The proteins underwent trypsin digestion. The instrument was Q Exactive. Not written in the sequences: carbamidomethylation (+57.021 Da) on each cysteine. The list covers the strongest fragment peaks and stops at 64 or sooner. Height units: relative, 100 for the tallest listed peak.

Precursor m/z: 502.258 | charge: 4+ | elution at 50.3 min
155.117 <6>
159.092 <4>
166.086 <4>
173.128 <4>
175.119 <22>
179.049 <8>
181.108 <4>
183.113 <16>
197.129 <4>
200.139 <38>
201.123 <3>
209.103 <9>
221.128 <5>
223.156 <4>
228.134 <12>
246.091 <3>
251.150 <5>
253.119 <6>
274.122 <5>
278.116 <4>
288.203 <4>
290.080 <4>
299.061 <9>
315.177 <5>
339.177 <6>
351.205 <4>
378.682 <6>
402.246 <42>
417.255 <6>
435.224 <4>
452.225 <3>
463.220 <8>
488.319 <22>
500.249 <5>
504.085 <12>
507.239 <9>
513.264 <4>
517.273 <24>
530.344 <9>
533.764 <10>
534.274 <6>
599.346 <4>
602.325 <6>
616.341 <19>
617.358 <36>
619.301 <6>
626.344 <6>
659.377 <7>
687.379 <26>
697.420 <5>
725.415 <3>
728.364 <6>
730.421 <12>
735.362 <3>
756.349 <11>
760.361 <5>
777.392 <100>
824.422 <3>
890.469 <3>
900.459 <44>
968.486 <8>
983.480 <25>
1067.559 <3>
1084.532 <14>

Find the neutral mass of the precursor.
Using (m/z − 1.00728) × 4, the mass is 2005.003 Da.

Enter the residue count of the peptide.
Residue count: 19.

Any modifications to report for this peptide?
Reportable modification: yes; deamidation on N15.

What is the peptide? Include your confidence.
- INMAHLCVVGSHAVN[+0.9840]GVAR 99%

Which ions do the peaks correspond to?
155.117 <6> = unassigned
159.092 <4> = unassigned
166.086 <4> = unassigned
173.128 <4> = unassigned
175.119 <22> = y(1)
179.049 <8> = unassigned
181.108 <4> = unassigned
183.113 <16> = unassigned
197.129 <4> = unassigned
200.139 <38> = a(2)
201.123 <3> = unassigned
209.103 <9> = unassigned
221.128 <5> = unassigned
223.156 <4> = unassigned
228.134 <12> = b(2)
246.091 <3> = unassigned
251.150 <5> = unassigned
253.119 <6> = unassigned
274.122 <5> = unassigned
278.116 <4> = unassigned
288.203 <4> = unassigned
290.080 <4> = unassigned
299.061 <9> = unassigned
315.177 <5> = unassigned
339.177 <6> = unassigned
351.205 <4> = unassigned
378.682 <6> = unassigned
402.246 <42> = y(4)
417.255 <6> = unassigned
435.224 <4> = unassigned
452.225 <3> = unassigned
463.220 <8> = unassigned
488.319 <22> = unassigned
500.249 <5> = y(5)-NH3
504.085 <12> = unassigned
507.239 <9> = unassigned
513.264 <4> = unassigned
517.273 <24> = y(5)
530.344 <9> = unassigned
533.764 <10> = unassigned
534.274 <6> = unassigned
599.346 <4> = unassigned
602.325 <6> = unassigned
616.341 <19> = y(6)
617.358 <36> = unassigned
619.301 <6> = unassigned
626.344 <6> = unassigned
659.377 <7> = unassigned
687.379 <26> = y(7)
697.420 <5> = unassigned
725.415 <3> = unassigned
728.364 <6> = unassigned
730.421 <12> = unassigned
735.362 <3> = unassigned
756.349 <11> = unassigned
760.361 <5> = unassigned
777.392 <100> = unassigned
824.422 <3> = unassigned
890.469 <3> = unassigned
900.459 <44> = unassigned
968.486 <8> = y(10)
983.480 <25> = unassigned
1067.559 <3> = y(11)
1084.532 <14> = unassigned

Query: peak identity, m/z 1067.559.
The ion y(11) gives the peak at m/z 1067.559; it corresponds to the last 11 residues (VGSHAVNGVAR), charge 1+.

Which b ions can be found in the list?
b2.

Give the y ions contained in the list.
y1, y4, y5, y6, y7, y10 and y11.